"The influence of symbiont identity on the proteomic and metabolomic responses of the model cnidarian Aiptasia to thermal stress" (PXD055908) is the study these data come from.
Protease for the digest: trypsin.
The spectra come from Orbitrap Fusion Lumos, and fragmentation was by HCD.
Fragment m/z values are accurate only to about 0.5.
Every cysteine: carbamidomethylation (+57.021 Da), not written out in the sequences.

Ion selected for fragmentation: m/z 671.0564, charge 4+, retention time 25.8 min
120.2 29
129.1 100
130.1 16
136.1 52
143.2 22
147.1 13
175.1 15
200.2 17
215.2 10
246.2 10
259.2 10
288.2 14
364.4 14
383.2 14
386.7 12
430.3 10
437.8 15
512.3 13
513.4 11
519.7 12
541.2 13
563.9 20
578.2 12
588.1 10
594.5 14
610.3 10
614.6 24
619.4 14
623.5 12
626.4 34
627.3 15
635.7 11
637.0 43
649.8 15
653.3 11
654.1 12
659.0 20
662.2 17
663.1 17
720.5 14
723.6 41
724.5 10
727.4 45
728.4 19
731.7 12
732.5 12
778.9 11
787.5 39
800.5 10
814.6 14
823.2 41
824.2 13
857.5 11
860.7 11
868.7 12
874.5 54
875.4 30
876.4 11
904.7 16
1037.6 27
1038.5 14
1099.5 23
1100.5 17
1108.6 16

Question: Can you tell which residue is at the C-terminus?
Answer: Arginine (R).

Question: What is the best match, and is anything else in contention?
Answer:
1) AKEEIETRDDEEQAYFTNEHAR (confidence 99%)

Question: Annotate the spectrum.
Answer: 175.1 is y1 | 246.2 is y2 | 383.2 is y3 | 512.3 is y4 | 626.4 is y5 | 727.4 is y6 | 364.4 is y6++ | 874.5 is y7 | 437.8 is y7++ | 1037.6 is y8 | 1108.6 is y9 | 200.2 is b2 | 594.5 is b10++ | 659.0 is b11++ | 723.6 is b12++ | 787.5 is b13++ | 823.2 is b14++ | 904.7 is b15++ | 857.5 is y7-NH3 | 430.3 is a4 | 120.2 is imm F | 136.1 is imm Y | 627.3 is y5 iso1 | 728.4 is y6 iso1 | 875.4 is y7 iso1 | 1038.5 is y8 iso1

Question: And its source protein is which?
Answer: Rootletin-like coiled-coil domain-containing protein (A0A913X998), residues 306 to 327.